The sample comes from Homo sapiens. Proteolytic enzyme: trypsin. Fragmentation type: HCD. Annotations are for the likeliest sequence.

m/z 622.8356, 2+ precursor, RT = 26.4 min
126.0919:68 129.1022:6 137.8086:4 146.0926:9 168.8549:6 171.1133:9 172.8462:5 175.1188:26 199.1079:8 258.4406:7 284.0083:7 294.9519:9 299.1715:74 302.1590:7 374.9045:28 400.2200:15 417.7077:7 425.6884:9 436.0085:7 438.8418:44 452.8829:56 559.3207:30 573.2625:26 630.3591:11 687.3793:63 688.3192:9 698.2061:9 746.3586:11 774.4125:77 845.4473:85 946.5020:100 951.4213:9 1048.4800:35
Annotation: {"y1 +R": 175.1188, "y5": 559.3207, "y6 +A": 630.3591, "y7 +G": 687.3793, "y8 +S": 774.4125, "y9 +A": 845.4473, "y10 +T": 946.5020, "b3 +[Acetyl]-AGK": 299.1715, "b4 +T": 400.2200}
Hits:
1. [Acetyl]-AGKTASGAGEVVR (prob. 99%)
Elemental formula: C51H89N17O19 | Precursor mass error: +3.7 ppm | Bond coverage: 7 of 12 | Source protein: DNA-binding protein inhibitor ID-1 (ID1, P41134) | Taxon: Homo sapiens